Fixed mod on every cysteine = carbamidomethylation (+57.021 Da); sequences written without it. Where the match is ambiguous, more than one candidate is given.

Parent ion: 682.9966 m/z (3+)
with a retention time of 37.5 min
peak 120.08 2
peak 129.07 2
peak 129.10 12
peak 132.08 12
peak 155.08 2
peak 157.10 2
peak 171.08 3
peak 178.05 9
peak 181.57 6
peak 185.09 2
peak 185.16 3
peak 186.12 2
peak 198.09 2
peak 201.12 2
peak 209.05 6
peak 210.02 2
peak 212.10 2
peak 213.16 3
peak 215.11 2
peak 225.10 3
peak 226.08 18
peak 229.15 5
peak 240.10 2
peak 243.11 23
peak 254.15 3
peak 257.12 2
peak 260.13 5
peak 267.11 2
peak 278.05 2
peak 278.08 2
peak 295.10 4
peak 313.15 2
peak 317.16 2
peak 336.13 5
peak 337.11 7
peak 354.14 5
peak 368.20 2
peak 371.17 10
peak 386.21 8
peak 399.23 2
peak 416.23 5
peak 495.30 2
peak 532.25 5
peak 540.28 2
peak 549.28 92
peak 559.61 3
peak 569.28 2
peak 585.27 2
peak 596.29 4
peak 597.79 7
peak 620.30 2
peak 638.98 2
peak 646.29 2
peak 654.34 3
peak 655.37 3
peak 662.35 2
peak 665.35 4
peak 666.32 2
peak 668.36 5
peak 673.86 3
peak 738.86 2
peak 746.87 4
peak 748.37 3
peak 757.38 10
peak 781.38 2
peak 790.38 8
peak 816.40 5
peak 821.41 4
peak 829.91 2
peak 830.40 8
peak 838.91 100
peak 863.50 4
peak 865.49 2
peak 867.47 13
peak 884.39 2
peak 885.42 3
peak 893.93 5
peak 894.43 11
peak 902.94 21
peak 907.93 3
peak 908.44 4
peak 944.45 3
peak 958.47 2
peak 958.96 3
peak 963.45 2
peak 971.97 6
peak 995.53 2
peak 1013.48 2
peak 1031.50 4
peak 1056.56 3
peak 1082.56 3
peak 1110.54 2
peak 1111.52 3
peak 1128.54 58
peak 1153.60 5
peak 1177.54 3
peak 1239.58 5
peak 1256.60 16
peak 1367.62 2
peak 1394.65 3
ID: NQQPSQGLGPRGYDPNRY
Conf.: very strong
Mods: none; Chemical formula: C87H131N29O29; Calculated mass: 2045.9667 Da; Error: +0.6 ppm; Bonds covered: 7 of 17; Protein: Guanine nucleotide-binding protein-like 1 (GNL1, P36915); Protein positions: 64-81; Species: Homo sapiens; Precursor neutral mass: 2045.968 Da
Fragment assignments:
155.08: internal GP
157.10: internal PS-CO
185.09: internal PS
212.10: internal PN
215.11: a2
225.10: b2-H2O
226.08: b2-NH3
243.11: b2
257.12: internal QQ
313.15: internal QPS
354.14: b3-NH3
371.17: b3
532.25: y4-NH3
549.28: y4
559.61: y15+++
597.79: y10++
646.29: y5-H2O
746.87: y13++
781.38: y14-H2O++
790.38: y14++
829.91: y15-H2O++
830.40: y15-NH3++
838.91: y15++
884.39: y7
893.93: y16-H2O++
894.43: y16-NH3++
902.94: y16++
958.47: y17-NH3++
1177.54: y10-NH3

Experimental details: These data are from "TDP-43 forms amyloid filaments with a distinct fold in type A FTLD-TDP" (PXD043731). The sample material stems from Homo sapiens. Digestion: chymotrypsin. Fragment spectra were generated by HCD and measured on Orbitrap Eclipse.